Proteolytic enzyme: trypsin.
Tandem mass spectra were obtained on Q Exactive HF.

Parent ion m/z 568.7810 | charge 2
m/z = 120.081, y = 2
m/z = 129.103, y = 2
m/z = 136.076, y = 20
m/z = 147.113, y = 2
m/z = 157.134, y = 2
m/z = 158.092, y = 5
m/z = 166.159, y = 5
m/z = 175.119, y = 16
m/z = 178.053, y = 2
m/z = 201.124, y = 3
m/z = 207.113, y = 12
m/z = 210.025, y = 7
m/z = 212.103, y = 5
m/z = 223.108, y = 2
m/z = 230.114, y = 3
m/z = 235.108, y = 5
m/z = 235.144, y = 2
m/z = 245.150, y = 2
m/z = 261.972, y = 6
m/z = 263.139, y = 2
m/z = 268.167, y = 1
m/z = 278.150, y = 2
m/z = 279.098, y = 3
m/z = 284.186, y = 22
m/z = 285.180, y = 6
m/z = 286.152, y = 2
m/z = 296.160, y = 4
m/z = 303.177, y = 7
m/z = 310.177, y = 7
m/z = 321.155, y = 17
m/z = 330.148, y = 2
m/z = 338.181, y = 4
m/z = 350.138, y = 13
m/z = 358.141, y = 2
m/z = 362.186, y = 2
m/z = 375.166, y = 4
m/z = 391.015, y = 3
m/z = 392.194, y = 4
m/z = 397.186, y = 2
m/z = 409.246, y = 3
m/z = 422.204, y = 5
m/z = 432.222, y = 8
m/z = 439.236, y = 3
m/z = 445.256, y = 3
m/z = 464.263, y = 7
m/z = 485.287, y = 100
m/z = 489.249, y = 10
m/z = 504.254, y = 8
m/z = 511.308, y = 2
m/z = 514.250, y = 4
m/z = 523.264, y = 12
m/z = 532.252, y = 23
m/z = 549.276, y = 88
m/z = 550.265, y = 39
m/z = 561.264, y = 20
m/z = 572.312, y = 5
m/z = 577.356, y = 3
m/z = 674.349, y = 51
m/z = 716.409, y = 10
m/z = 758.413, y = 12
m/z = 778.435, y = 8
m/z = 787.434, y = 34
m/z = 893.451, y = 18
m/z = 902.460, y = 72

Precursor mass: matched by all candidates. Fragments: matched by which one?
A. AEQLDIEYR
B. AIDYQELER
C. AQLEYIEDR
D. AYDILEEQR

The answer is D.

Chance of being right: 0.99
Peaks accounted for: 136.076: immonium Y; 158.092: y1-NH3+; 175.119: y1+; 207.113: a2+; 235.108: b2+; 286.152: y2-NH3+; 303.177: y2+; 350.138: b3+; 432.222: y3+; 561.264: y4+; 674.349: y5+; 787.434: y6+; 902.460: y7+